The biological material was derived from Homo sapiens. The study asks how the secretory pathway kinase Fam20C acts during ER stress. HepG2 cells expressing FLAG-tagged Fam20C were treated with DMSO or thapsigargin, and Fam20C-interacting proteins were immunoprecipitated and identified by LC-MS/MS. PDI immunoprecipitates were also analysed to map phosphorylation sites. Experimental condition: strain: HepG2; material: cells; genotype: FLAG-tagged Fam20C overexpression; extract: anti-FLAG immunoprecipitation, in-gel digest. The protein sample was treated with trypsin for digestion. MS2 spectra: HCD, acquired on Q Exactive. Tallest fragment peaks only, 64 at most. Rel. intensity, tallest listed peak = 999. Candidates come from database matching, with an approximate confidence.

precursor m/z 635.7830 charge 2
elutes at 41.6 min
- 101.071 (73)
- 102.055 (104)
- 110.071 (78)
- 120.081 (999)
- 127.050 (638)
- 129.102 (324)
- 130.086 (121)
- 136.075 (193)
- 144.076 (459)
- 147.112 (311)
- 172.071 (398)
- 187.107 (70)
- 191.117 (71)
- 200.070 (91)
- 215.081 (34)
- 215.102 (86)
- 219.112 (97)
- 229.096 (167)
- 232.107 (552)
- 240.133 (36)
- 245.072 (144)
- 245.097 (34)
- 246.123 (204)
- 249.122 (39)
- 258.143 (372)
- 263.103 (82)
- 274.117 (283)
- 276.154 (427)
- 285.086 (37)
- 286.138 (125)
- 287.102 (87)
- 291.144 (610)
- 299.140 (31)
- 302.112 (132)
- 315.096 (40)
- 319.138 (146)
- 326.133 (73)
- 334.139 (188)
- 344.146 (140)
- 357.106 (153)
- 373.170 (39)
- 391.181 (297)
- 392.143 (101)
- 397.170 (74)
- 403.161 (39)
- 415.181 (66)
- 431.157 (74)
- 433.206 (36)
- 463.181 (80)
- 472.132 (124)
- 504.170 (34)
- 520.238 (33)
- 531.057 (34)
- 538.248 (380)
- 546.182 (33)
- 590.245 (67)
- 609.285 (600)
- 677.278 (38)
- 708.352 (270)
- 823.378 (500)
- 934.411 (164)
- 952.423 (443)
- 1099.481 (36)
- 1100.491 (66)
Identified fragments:
E immonium	102.055
F immonium	120.081
y1-H2O	129.102
y1-NH3	130.086
a1	144.076
y1	147.112
b1	172.071
internal-DV-CO	187.107
internal-AF-CO	191.117
internal-DV	215.102
internal-AF	219.112
y2-H2O	258.143
internal-FD	263.103
y2	276.154
internal-DVA	286.138
a2	291.144
b2-NH3	302.112
b2	319.138
internal-EDV-H2O	326.133
internal-AFD	334.139
internal-EDV	344.146
y3-H2O	373.170
y3	391.181
internal-FED	392.143
internal-EDVA	415.181
b3-NH3	431.157
internal-DVAF	433.206
internal-AFDE	463.181
y4-H2O	520.238
y4	538.248
b4-NH3	546.182
y5	609.285
y6	708.352
y7	823.378
y8-H2O	934.411
y8	952.423
y9	1099.481
What it could be:
- [Carbamidomethyl]-NFEDVAFDEK, probability 60%